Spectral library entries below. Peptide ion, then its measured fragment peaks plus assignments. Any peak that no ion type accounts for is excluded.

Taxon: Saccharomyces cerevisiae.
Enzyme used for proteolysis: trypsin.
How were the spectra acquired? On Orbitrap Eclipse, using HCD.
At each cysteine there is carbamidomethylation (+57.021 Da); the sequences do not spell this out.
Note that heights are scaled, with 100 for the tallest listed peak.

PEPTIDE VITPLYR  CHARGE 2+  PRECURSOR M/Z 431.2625
"762.448","16" (y6)
"744.439","6" (y6-H2O)
"649.364","100" (y5)
"632.343","6" (y5-NH3)
"631.355","5" (y5-H2O)
"548.317","77" (y4)
"531.291","5" (y4-NH3)
"451.265","13" (y3)
"422.262","2" (prec-H2O 2+)
"374.205","3" (internal PLY)
"372.724","6" (y6-H2O 2+)
"338.181","7" (y2)
"325.187","4" (y5 2+)
"321.155","7" (y2-NH3)
"316.181","3" (y5-H2O 2+)
"314.207","5" (b3)
"312.191","2" (internal ITP)
"274.663","24" (y4 2+)
"215.139","5" (internal IT)
"213.159","26" (b2)
"211.143","3" (internal PL)
"199.107","2" (internal TP)
"187.144","3" (internal IT-CO)
"185.164","72" (a2)
"183.149","3" (internal PL-CO)
"175.118","15" (y1)
"171.112","3" (internal TP-CO)
"158.092","2" (y1-NH3)
Posterior probability: 0.99

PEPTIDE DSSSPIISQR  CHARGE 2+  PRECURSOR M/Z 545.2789
"887.489","18" (y8)
"800.461","18" (y7)
"713.430","100" (y6)
"616.376","16" (y5)
"503.293","29" (y4)
"435.245","8" (y8-H2O 2+)
"390.208","22" (y3)
"359.119","12" (b4-H2O)
"357.218","27" (y6 2+)
"272.087","18" (b3-H2O)
"211.144","8" (internal PI)
"203.065","12" (b2)
"201.122","17" (internal IS)
"183.148","11" (internal PI-CO)
"175.117","8" (y1)
"175.070","11" (a2)
"173.127","7" (internal IS-CO)
Posterior probability: 0.99

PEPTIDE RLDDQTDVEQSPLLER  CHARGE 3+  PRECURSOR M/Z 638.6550
"1072.496","29" (b9)
"971.513","35" (y8)
"943.445","44" (b8)
"844.378","100" (b7)
"842.472","47" (y7)
"825.433","10" (y7-NH3)
"824.447","11" (y7-H2O)
"729.347","12" (b6)
"714.412","52" (y6)
"628.299","20" (b5)
"627.380","63" (y5)
"530.322","9" (y4)
"500.244","16" (b4)
"472.221","8" (b8 2+)
"417.244","10" (y3)
"413.688","10" (b7-H2O 2+)
"356.173","7" (b6-H2O 2+)
"314.195","23" (y5 2+)
"304.163","6" (y2)
"175.117","6" (y1)
Posterior probability: 0.99